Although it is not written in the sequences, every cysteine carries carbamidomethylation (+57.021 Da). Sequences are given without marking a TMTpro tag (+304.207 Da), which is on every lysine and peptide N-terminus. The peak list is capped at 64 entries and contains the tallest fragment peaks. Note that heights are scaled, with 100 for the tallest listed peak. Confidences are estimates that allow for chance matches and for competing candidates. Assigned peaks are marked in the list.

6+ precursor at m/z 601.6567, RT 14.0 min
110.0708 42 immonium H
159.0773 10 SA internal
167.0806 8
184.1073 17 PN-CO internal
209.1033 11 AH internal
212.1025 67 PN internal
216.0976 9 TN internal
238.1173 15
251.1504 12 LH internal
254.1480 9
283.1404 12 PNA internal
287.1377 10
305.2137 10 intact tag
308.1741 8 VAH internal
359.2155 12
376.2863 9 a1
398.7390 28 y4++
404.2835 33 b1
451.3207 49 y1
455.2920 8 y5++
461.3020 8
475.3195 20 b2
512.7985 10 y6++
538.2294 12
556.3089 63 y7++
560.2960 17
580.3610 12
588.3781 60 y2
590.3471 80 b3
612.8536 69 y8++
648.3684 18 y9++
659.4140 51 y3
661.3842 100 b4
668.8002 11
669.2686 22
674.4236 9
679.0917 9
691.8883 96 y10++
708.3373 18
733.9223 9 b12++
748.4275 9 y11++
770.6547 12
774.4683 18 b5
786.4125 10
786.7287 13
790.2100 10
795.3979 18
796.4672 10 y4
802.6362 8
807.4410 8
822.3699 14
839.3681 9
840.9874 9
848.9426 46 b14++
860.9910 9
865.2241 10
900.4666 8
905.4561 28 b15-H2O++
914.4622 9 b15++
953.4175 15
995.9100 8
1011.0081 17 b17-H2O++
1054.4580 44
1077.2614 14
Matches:
- VADALTNAVAHVDDMPNALSALSDLHAHK | confident, 99%
Theoretical neutral mass: 3603.8965 Da
Mass error: +0.0 ppm
Matched intensity: 73%
Cleavages seen: 19 of 28
Source protein: Hemoglobin subunit alpha (HBA1, P69905)
Species: Homo sapiens
Precursor neutral mass: 3603.897 Da
Stretches of unproven order: T6-V12, P16-A18

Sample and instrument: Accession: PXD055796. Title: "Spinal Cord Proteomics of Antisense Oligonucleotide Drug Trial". Sample source (organism): Homo sapiens. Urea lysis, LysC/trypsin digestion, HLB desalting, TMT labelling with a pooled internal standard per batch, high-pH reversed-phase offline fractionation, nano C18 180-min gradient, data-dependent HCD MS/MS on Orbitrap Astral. Sample conditions: run type: fraction series; material: spinal cord tissue; extract: high-pH reversed-phase peptide fraction; fraction: 25. Enzyme: trypsin. The measurements used Orbitrap Astral as the mass spectrometer and HCD for fragmentation.